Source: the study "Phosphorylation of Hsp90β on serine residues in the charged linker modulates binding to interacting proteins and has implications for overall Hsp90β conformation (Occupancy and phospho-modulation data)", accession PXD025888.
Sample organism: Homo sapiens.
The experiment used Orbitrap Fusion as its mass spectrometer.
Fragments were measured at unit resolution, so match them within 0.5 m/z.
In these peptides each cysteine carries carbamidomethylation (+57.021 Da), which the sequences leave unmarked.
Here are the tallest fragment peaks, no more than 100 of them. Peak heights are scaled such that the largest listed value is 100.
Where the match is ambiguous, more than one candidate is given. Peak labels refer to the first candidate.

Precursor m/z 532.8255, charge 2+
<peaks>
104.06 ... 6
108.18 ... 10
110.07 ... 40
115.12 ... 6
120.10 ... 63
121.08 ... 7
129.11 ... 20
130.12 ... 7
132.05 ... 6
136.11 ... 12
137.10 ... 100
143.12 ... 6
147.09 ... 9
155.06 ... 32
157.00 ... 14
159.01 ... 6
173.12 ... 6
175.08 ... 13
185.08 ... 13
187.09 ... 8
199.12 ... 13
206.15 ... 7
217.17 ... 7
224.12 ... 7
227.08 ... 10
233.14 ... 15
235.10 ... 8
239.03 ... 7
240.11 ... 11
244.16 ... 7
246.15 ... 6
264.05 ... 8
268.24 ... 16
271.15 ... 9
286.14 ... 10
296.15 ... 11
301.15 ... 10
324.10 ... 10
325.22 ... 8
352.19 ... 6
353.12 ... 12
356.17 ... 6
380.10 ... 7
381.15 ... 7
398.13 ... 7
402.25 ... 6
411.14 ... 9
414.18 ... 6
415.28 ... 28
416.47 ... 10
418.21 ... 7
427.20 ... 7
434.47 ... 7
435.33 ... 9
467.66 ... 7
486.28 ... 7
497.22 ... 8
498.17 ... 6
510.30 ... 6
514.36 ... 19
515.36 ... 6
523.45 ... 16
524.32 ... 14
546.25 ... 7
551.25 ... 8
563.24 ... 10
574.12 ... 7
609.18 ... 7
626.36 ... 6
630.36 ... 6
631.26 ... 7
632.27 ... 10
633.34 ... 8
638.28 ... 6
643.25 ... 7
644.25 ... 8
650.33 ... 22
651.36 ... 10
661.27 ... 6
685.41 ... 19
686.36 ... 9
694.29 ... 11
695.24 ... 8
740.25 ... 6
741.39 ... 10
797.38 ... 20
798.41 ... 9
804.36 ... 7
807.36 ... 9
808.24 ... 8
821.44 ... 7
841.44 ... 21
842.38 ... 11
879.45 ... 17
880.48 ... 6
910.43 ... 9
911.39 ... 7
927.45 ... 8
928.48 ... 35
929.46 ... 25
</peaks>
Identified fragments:
120.10,Imm-F
137.10,y1-H2O
155.06,y1
206.15,b2-H2O
224.12,b2
264.05,b3-NH3
268.24,y2
352.19,a4
415.28,y3
416.47,y3 isotope
514.36,y4
515.36,y4 isotope
551.25,b6
632.27,b7-H2O
650.33,b7
651.36,b7 isotope
685.41,y6
686.36,y6 isotope
797.38,b8
798.41,b8 isotope
841.44,y8
842.38,y8 isotope
910.43,b9
928.48,y9
929.46,y9 isotope
Peptide: K(+8.01)SGVGNVFIK(+8.01)
Estimated probability: 99%
PTMs: a heavy SILAC label on K1 and a heavy SILAC label on K10; Chemical formula: C36[13C]12H81N9[15N]4O13; Calculated monoisotopic mass: 1063.6361 Da; Precursor error: +0.3 ppm; Explained intensity: 43%; Bonds covered: 7 of 9; Observed mass: 1063.636 Da